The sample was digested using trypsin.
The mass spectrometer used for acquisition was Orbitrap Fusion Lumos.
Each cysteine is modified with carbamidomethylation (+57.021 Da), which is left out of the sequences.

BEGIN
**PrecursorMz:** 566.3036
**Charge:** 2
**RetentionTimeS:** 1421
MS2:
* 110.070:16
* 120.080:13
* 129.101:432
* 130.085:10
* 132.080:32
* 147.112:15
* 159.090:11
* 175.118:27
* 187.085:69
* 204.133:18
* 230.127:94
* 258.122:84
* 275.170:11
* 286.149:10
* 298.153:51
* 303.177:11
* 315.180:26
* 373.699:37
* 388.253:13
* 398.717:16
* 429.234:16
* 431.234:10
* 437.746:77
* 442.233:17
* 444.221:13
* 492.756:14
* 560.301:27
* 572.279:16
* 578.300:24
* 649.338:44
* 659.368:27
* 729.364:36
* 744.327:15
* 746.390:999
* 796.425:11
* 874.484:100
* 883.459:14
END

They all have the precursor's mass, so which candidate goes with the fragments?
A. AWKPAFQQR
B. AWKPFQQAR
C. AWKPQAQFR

Answer: A
Matched b and y ion counts: 10 for A, 7 for B and 7 for C.

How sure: 99%
Peaks accounted for: [(746.39, "y(6)"), (874.48, "y(7)"), (230.13, "a(2)"), (258.12, "b(2)"), (437.75, "y(7)++"), (649.34, "y(5)"), (373.70, "y(6)++"), (729.36, "y(6)-NH3"), (175.12, "y(1)"), (315.18, "WK internal"), (578.30, "y(4)"), (429.23, "y(7)-NH3++"), (444.22, "PAFQ internal"), (120.08, "imm(F)"), (159.09, "imm(W)"), (303.18, "y(2)"), (286.15, "y(2)-NH3"), (431.23, "y(3)")]
Apparently also in the isolation window: FTSHVGDLAGK/2 at m/z 566.29, with y(1) 147.11, y(2) 204.13, y(3) 275.17, y(4) 388.25, y(6) 560.30, b(5) 572.28, y(7) 659.37, b(7) 744.33, y(8) 796.43, y(9) 883.46